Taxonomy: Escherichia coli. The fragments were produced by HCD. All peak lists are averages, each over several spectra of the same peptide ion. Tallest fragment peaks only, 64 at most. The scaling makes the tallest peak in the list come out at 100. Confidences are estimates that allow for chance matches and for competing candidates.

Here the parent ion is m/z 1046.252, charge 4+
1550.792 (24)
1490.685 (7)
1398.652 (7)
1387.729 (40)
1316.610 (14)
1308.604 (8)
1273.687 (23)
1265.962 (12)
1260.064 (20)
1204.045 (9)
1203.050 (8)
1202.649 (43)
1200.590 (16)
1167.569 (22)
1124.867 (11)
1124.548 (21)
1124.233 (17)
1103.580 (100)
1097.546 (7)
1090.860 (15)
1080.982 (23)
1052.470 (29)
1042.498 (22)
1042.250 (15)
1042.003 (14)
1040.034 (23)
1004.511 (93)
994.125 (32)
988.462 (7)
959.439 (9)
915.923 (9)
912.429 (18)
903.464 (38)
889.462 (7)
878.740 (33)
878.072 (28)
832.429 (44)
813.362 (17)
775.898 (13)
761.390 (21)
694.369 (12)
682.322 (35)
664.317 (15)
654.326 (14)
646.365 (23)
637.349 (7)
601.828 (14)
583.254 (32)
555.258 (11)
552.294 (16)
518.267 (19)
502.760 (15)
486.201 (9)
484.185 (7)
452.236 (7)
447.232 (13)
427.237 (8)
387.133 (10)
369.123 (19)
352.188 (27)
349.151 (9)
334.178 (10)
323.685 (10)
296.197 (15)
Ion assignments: y11 1103.580, y10 1004.511, y8 832.429, y12 1202.649, y14 1387.729, y9 903.464, b6 682.322, b28+++ 994.125, b5 583.254, b20++ 1052.470, b25+++ 878.072, y15 1550.792, y13 1273.687, y20++ 1040.034, b21++ 1080.982, y6 646.365, p-NH3++++ 2nd isotope 1042.498, y34+++ 1167.569, y7 761.390, y22-NH3++ 1124.548, b24++ 1260.064, y5 518.267, b3-H2O 369.123, b8 912.429, b7 813.362, y11++ 552.294, y35+++ 1200.590, y10++ 502.760, p-NH3++++ isotope 1042.250, PVV internal 296.197, y32+++ 1090.860, b12++ 664.317, a6 654.326, y12++ 601.828, b25++ 1316.610, p-NH3++++ 1042.003, y15++ 775.898, y4 447.232, y14++ 694.369, y37+++ 1265.962, a5 555.258, b3 387.133, y6++ 323.685, b17++ 915.923, b18++ 959.439, YNA internal 349.151, PVVM internal 427.237, b23++ 1203.050, y21++ 1097.546, b28++ 1490.685, b4 484.185, y17++ 889.462, y9++ 452.236, y13++ 637.349
Candidate: C(+39.99)DKPVVMVGAMRPSTSMSADGPFNLYNAVVTAADKASANR
Match confidence: firm
PTMs: cyclised carbamidomethylation on C1
Calculated monoisotopic mass: 4180.9802 Da
Matched intensity: 89%
Bonds covered: 26 of 39
Protein: L-asparaginase 2 (ansB, P00805)
Residues: 127-166
Taxon: Escherichia coli